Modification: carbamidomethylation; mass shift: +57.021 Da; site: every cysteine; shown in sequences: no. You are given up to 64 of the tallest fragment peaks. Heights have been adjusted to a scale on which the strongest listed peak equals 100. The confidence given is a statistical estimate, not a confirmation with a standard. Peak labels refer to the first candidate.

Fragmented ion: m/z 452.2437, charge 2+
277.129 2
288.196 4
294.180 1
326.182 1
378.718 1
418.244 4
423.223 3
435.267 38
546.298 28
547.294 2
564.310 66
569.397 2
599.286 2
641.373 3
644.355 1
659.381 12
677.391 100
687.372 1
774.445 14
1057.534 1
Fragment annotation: 677.391 y5; 564.310 y4; 435.267 y3; 546.298 y4-H2O; 774.445 y6; 659.381 y5-H2O; 418.244 y3-NH3; 547.294 y4-NH3; 378.718 y6-H2O 2+
Candidates, best first:
1. EPLEFLR (confidence 50%)
2. EPIEFIR (confidence 50%)
These differ only by I and L, which have the same mass.
Neutral mass: 902.473 Da

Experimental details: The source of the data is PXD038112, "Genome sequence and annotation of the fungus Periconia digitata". Taxonomy: Periconia digitata. The protease here was trypsin. The experiment used timsTOF Pro as its mass spectrometer.